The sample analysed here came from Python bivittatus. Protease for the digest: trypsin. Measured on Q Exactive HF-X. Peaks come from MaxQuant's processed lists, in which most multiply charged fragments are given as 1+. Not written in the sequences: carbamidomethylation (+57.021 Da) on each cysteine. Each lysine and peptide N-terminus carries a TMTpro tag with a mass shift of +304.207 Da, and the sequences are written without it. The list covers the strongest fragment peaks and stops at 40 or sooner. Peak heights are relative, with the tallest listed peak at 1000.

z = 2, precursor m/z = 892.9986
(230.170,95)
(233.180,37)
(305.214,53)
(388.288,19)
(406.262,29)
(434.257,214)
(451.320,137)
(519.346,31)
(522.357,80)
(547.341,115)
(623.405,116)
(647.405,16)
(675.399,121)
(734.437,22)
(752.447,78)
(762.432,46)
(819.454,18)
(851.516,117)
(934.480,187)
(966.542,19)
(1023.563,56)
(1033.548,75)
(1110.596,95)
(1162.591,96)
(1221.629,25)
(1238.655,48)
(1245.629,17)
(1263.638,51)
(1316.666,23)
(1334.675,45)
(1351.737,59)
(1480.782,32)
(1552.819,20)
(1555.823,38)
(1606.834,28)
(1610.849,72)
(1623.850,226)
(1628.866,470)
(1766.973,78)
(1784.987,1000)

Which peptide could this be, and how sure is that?
  EIQSGDVETAK: 0.99

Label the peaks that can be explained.
305.214 -> tag ion | 406.262 -> a1 | 434.257 -> b1 | 451.320 -> y1 | 519.346 -> a2 | 522.357 -> y2 | 547.341 -> b2 | 623.405 -> y3 | 647.405 -> a3 | 675.399 -> b3 | 734.437 -> y4-H2O | 752.447 -> y4 | 762.432 -> b4 | 819.454 -> b5 | 851.516 -> y5 | 934.480 -> b6 | 966.542 -> y6 | 1023.563 -> y7 | 1033.548 -> b7 | 1110.596 -> y8 | 1162.591 -> b8 | 1221.629 -> y9-NH3 | 1238.655 -> y9 | 1245.629 -> b9-H2O | 1263.638 -> b9 | 1316.666 -> b10-H2O | 1334.675 -> b10 | 1351.737 -> y10 | 1784.987 -> parent

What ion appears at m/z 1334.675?
Peak m/z 1334.675 -> b10: the first 10 residues (EIQSGDVETA), charge 1+.

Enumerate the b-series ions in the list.
b1, b2, b3, b4, b5, b6, b7, b8, b9 and b10.